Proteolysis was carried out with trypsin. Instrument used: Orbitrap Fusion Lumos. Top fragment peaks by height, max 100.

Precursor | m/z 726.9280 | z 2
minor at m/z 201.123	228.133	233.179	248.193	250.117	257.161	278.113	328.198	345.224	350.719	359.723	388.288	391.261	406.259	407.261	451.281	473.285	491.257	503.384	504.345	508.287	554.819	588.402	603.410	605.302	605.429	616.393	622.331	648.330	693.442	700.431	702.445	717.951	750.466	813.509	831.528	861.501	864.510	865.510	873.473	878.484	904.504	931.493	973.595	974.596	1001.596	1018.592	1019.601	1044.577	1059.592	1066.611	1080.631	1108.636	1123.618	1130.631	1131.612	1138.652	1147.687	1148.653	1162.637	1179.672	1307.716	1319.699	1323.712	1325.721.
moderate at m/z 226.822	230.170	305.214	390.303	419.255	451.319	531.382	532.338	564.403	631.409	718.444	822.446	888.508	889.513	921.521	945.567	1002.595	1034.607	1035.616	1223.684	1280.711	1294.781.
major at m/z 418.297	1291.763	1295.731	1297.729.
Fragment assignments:
345.224: y3+
508.287: y4+
622.331: y5+
822.446: y7+
921.521: y8+
1034.607: y9+
419.255: b1+
532.338: b2+
631.409: b3+
718.444: b4+
831.528: b5+
945.567: b6+
1108.636: b7+
1179.672: b8+
257.161: y2-NH3+
328.198: y3-NH3+
491.257: y4-NH3+
605.302: y5-NH3+
700.431: b4-H2O+
813.509: b5-H2O+
1162.637: b8-NH3+
391.261: a1+
504.345: a2+
603.410: a3+
1080.631: a7+
305.214: whole tag
1035.616: y9+ isotope
Best hit: (tmtpro)-NIVSLNYAVR (0.99)
Modified residues: a TMTpro tag on the N-terminus | Formula: C59[13C]7H110N16[15N]2O18 | Precursor error: -0.5 ppm | Share of listed intensity explained: 27% | Backbone bonds with an ion: 8 of 9 | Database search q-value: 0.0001 | Order not shown by the fragments: V9-R10
Likely co-fragmented peptide: (tmtpro)-ILGNGELK(tmtpro) [z=2] - y1+ 451.319, b2+ 531.382, y2+ 564.403, b3+ 588.402, y3+ 693.442, b4+ 702.445, y4+ 750.466, y5+ 864.510, b6+ 888.508, b7+ 1001.596